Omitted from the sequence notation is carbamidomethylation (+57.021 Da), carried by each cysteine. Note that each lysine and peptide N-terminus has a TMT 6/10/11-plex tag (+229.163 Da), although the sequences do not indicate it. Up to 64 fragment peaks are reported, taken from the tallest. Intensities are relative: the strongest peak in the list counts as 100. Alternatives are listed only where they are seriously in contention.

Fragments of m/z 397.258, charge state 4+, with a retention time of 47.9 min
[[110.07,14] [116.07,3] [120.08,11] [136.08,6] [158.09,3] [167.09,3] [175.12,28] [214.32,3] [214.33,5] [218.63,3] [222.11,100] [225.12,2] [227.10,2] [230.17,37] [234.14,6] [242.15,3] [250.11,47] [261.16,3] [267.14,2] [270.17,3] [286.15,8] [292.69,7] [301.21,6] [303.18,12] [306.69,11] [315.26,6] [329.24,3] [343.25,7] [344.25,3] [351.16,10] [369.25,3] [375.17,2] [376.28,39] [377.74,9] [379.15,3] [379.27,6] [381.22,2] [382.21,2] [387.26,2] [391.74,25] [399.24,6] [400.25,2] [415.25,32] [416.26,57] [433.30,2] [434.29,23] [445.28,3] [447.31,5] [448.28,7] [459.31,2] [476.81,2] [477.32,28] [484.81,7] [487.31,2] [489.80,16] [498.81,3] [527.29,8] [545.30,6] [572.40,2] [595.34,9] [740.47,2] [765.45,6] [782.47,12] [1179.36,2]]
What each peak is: 376.28 (y1 +K) | 477.32 (y2 +T) | 306.69 (b3++ +RPE) | 782.47 (b5 +LG) | 391.74 (b5++) | 448.28 (b6++ +I) | 498.81 (b7++ +T) | 459.31 (y2-H2O) | 572.40 (y3-H2O) | 595.34 (b3-NH3) | 765.45 (b5-NH3) | 489.80 (b7-H2O++) | 230.17 (intact tag)
Leading candidate: RPELGITLTK [near certain]
Theoretical neutral mass: 1584.9969 Da | Share of listed intensity explained: 28% | Backbone bonds with an ion: 6 of 9 | Protein match: Glycogenin-1 (Gyg1, Q9R062) | Residues: 77-86 | Measured neutral mass: 1585.003 Da | Order not fixed by the main ion series: R1-E3, L4-G5

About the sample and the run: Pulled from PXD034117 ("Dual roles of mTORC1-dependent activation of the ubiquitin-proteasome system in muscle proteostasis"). The material is from Mus musculus. Conditions of this sample: material: skeletal muscle. Proteins were digested with trypsin. Instrument = Q Exactive HF.